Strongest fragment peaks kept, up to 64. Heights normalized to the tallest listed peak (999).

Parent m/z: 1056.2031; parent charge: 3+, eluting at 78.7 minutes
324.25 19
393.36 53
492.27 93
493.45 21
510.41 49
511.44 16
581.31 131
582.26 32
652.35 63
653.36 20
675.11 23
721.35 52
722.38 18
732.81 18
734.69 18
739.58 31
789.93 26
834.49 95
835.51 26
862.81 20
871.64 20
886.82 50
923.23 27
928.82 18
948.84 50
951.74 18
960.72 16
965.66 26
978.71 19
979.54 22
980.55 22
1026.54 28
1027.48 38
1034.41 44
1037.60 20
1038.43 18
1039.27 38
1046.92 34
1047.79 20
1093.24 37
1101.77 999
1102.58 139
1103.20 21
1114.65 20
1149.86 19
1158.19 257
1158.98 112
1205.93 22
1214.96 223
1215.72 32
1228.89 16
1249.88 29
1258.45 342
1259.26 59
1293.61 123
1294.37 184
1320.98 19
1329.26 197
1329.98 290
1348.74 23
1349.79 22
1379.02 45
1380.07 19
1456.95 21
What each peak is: 1348.74 [y12]; 789.93 [y14^2]; 923.23 [y16^2]; 979.54 [y17^2]; 1101.77 [y19^2]; 1158.19 [y20^2]; 1214.96 [y21^2]; 1258.45 [y22^2]; 1293.61 [y23^2]; 1329.26 [y24^2]; 1379.02 [y25^2]; 510.41 [b5]; 581.31 [b6]; 652.35 [b7]; 739.58 [b8]; 965.66 [b10]; 492.27 [b5-18]; 721.35 [b8-18]; 834.49 [b9-18]; 493.45 [b5-18 13C]; 511.44 [b5 13C]; 653.36 [b7 13C]; 722.38 [b8-18 13C]; 1349.79 [y12 13C]
Top hit: (pyro)-QIVSVAASLIPFLEHDDANRALMGSNMQR [secure, 99%]
Precursor error: +5.5 ppm
Matched intensity: 63%
Protein match: DNA-directed RNA polymerase subunit beta (rpoB, A0A1E7YQS2)
Organism: Acidithiobacillus caldus

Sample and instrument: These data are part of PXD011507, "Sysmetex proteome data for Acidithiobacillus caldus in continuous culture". This one is from Acidithiobacillus caldus. Conditions of this sample: strain: DSM 8584; genome: GCF_000175575.2; setting: axenic continuous culture, 38 °C; medium: Mackintosh basal salt medium with 5 mM potassium tetrathionate, pH 2.0. Peptides were generated by digestion with trypsin. Setup: LTQ Orbitrap Elite, CID. Fragment m/z values are accurate only to about 0.5.